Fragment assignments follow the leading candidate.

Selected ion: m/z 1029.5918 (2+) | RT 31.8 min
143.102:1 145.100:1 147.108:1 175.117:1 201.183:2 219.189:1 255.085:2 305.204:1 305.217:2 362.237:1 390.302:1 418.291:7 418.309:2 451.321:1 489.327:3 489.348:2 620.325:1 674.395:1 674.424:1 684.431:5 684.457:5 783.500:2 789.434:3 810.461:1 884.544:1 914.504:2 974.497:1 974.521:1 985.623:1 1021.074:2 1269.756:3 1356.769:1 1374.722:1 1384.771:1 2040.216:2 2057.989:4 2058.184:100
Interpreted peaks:
- 175.117: y1 +R
- 684.431: y6
- 783.500: y7 +V
- 884.544: y8 +T
- 985.623: y9 +T
- 1269.756: y12 +ANV
- 1384.771: y13 +D
- 418.291: b1 +[+304.2054]-L
- 489.327: b2 +A
- 674.424: b4 +GQ
- 789.434: b5 +D
- 974.521: b7 +AN
- 1374.722: b11
- 1356.769: b11-H2O
- 390.302: a1
- 1021.074: parent-NH3++
Leading candidate: [+304.2054]-LAGQDANVTTVPVSILR (very high)
Modified residues: an iTRAQ 8-plex tag on the N-terminus
Formula: C83[13C]7H156N25[15N]O28
Calculated monoisotopic mass: 2057.1788 Da
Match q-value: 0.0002
Protein match: NmrA-like domain-containing protein (Ahy_A02g005625, A0A445E766)
Location: 295-311
Observed mass: 2057.169 Da
Stretches of unproven order: G3-Q4, A6-N7, P12-L16

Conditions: The sample under study is from Arachis hypogaea. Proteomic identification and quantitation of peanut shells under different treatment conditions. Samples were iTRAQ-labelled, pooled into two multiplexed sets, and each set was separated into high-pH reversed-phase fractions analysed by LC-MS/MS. Sample conditions: run type: fraction series; material: shell; extract: high-pH reversed-phase peptide fraction; itraq channels: mixed treatment conditions. enzyme=trypsin. Note that the instrument was TripleTOF 5600.